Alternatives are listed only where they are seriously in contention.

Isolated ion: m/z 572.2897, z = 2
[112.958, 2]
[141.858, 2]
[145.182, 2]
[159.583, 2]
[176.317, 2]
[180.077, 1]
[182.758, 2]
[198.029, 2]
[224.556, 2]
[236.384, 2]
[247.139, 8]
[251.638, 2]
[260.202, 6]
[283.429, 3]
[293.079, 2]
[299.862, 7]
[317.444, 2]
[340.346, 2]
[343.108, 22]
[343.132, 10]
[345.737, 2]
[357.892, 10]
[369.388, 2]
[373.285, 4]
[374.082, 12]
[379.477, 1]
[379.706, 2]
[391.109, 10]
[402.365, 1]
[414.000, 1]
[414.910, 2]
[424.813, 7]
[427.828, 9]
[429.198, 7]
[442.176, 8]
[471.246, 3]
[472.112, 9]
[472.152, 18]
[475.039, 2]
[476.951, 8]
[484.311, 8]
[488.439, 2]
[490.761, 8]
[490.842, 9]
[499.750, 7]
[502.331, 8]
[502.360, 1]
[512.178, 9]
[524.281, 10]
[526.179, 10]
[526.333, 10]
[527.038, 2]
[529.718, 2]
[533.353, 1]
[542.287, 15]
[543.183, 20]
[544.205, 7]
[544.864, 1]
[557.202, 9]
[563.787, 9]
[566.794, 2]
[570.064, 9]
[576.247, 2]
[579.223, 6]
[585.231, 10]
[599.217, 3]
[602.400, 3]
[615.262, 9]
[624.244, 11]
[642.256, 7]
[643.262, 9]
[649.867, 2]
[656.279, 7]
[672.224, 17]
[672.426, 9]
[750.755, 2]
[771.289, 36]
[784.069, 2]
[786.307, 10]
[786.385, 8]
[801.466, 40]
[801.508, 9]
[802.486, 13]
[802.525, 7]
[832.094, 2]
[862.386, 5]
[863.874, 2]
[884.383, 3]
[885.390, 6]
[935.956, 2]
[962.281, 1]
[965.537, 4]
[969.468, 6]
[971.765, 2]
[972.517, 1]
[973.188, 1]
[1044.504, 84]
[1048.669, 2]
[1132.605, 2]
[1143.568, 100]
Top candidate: VY[Phospho]EAVELLK (confidence 99%)
Precursor mass error: +2.1 ppm
Matched intensity: 48%
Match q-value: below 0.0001
Protein match: Gem-associated protein 5 (GEMIN5, Q8TEQ6)
Residues whose order the peaks leave open: L8-K9
Fragment annotation:
m/z 260.202: y(2)
m/z 373.285: y(3)
m/z 502.331: y(4)
m/z 672.426: y(6)
m/z 801.466: y(7)
m/z 1044.504: y(8)
m/z 343.108: b(2)
m/z 472.152: b(3)
m/z 543.183: b(4)
m/z 642.256: b(5)
m/z 771.289: b(6)
m/z 884.383: b(7)
m/z 484.311: y(4)-18
m/z 624.244: b(5)-18
m/z 1143.568: parent
m/z 429.198: internal EAVE

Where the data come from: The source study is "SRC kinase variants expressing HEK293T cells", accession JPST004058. Origin (species): Homo sapiens. Recorded for this sample: strain: HEK293T; material: cell lysate; extract: TiO2 phosphopeptide enrichment. The peptides come from proteins digested with trypsin.